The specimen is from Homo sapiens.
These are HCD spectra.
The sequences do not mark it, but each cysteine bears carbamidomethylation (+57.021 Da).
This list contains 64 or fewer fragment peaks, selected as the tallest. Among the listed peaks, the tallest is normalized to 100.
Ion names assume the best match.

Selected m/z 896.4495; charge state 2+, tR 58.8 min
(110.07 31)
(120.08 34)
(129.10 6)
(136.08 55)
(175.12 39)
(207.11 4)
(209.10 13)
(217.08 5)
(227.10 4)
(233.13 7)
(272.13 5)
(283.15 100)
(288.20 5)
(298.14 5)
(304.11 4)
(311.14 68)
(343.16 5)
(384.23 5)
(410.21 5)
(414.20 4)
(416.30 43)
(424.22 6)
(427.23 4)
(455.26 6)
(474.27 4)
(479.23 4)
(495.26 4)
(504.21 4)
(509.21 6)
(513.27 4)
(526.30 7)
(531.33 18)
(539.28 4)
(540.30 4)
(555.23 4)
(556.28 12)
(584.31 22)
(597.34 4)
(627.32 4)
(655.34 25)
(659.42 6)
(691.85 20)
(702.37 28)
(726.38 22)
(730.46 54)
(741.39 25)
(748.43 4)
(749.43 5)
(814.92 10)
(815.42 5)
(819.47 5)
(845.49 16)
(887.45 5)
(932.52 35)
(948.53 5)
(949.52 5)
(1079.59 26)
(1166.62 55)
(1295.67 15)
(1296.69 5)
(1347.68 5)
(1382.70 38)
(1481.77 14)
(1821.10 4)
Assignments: 175.12 is y1, 288.20 is y2, 416.30 is y3, 531.33 is y4, 659.42 is y5, 730.46 is y6, 845.49 is y7, 932.52 is y8, 1079.59 is y9, 540.30 is y9++, 1166.62 is y10, 1295.67 is y11, 1382.70 is y12, 691.85 is y12++, 1481.77 is y13, 741.39 is y13++, 814.92 is y14++, 311.14 is b2, 410.21 is b3, 479.23 is b4-H2O, 283.15 is a2, 887.45 is precursor-H2O++, 217.08 is internal-SE, 304.11 is internal-SES, 120.08 is F immonium, 136.08 is Y immonium
Likeliest peptide: YFVSESFSDAKDKLR
Est. probability: 99%
PTMs: none
Formula: C81H122N20O26
From protein: Tyrosine 3-monooxygenase (TH, P07101)
Precursor neutral mass: 1790.884 Da
Order not shown by the fragments: none